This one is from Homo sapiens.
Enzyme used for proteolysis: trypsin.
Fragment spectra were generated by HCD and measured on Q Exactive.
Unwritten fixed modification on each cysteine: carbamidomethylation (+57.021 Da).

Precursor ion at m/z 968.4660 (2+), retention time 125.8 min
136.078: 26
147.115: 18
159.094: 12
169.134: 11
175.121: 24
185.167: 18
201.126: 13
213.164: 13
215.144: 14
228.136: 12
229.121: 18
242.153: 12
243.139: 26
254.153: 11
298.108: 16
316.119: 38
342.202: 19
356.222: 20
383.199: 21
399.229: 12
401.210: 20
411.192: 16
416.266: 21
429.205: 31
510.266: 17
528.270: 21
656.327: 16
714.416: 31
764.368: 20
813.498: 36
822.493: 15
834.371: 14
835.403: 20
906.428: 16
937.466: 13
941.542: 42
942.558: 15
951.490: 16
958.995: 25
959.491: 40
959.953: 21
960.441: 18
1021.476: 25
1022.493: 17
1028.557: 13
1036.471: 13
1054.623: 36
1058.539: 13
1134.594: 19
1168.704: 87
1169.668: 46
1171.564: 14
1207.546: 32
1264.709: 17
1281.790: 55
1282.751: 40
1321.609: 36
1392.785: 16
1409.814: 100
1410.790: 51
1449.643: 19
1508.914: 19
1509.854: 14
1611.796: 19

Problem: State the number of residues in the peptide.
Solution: Length: 16 residues.

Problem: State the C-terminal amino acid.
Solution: R, that is, arginine.

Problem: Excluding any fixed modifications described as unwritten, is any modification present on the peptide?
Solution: Negative.

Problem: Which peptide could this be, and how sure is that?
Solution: EILMQNWDAAMEDLTR
How sure: 99%

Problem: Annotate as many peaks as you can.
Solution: 1321.609: y11, 1207.546: y10, 243.139: b2, 1021.476: y9, 175.121: y1, 959.953: p-NH3^2+, 356.222: b3, 764.368: y6, 835.403: y7, 1449.643: y12, 906.428: y8, 215.144: a2, 159.094: imm W

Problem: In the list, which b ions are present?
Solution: b2 and b3.

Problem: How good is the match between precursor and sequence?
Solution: By calculation the m/z is 968.4506, which means an error of +15.9 ppm.

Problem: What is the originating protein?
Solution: Eukaryotic translation initiation factor 3 subunit E (EIF3E, P60228), residues 176 to 191.